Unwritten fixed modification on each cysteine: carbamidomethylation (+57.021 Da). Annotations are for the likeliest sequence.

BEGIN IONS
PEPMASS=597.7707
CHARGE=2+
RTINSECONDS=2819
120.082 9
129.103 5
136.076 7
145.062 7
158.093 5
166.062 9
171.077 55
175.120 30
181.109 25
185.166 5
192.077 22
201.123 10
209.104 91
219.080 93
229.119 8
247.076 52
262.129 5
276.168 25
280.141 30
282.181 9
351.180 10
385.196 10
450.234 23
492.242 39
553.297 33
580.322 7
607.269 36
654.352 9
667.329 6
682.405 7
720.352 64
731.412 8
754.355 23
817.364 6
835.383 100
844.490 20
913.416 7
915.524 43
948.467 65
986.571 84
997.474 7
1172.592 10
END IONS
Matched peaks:
- y1-NH3, 158.093
- y1, 175.120
- int LD-CO, 201.123
- a2, 219.080
- int LD, 229.119
- b2, 247.076
- y2, 276.168
- y4, 492.242
- y5, 607.269
- y6, 720.352
- y7, 835.383
- y8, 948.467
Top candidate: DMLDLDSETR
Confidence in the match: confident
Modified residues: none; Elemental formula: C47H79N13O21S; Calculated monoisotopic mass: 1193.5234 Da; Mass error: +2.9 ppm; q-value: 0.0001; Source protein: Dcp, peptidyl-dipeptidase Dcp (dcp, Q578Z9); Residues: 127-136; Species: Brucella abortus

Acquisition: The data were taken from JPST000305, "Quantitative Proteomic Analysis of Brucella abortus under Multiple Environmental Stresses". Organism(s): Brucella abortus. Recorded for this sample: strain: 104-M; material: cells. Digestion: trypsin. The mass spectrometer used for acquisition was Q Exactive.